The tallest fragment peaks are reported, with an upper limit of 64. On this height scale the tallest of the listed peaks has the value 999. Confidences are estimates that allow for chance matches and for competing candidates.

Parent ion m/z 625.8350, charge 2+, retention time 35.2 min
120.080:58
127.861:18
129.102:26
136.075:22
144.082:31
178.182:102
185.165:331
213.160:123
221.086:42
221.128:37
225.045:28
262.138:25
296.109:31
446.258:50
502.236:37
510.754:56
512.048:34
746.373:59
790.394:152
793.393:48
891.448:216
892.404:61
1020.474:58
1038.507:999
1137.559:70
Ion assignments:
262.138  y2
446.258  y4
790.394  y7
891.448  y8
1038.507  y9
1137.559  y10
213.160  b2
129.102  y1-H2O
510.754  y9-H2O²⁺
185.165  a2
120.080  immonium F
Assignment: IVFTNTEAIDK (firm)
PTMs: none | Elemental formula: C56H91N13O19 | Precursor mass error: +0.0 ppm | Intensity explained: 78% | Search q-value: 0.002 | Protein: RNA-binding protein squid (sqd, Q08473) | Residues: 102-112 | Precursor neutral mass: 1249.655 Da | Stretches of unproven order: N5-E7, A8-I9, D10-K11

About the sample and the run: The analysed material came from Drosophila melanogaster. Protein digestion was performed with trypsin. Mass spectrometer used: Orbitrap Fusion Lumos.